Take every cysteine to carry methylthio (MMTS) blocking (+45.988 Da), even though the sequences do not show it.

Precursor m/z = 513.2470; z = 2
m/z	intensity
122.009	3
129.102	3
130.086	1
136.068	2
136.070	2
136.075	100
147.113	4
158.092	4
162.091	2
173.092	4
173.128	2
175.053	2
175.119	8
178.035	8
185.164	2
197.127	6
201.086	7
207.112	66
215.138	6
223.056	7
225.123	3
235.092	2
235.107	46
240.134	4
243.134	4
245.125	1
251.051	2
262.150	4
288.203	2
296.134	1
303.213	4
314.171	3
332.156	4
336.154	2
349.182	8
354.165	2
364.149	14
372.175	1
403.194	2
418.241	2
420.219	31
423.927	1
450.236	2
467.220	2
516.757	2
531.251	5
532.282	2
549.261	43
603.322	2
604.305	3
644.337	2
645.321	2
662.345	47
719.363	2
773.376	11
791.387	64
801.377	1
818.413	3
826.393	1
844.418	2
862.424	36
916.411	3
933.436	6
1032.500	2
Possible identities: {"YAELEASSR": "99%"}
Modified residues: none
Error: -3.0 ppm
Neutral mass: 1024.479 Da
What each peak is: 136.075 immonium Y, 158.092 y1-NH3, 173.092 internal-AE-CO, 175.119 y1, 201.086 internal-AE, 207.112 a2, 215.138 internal-EL-CO, 225.123 internal-EL-H2O, 235.107 b2, 243.134 internal-EL, 245.125 y2-NH3, 262.150 y2, 314.171 internal-AEL, 332.156 y3-NH3, 336.154 a3, 349.182 y3, 354.165 internal-ELE-H2O, 364.149 b3, 372.175 internal-ELE, 403.194 y4-NH3, 420.219 y4, 531.251 y5-H2O, 549.261 y5, 644.337 y6-H2O, 645.321 y6-NH3, 662.345 y6, 773.376 y7-H2O, 791.387 y7, 844.418 y8-H2O, 862.424 y8

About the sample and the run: This one is from Marchantia polymorpha. The digesting enzyme was trypsin. Mass spectrometer: Orbitrap Exploris 480. Fragmentation method: HCD.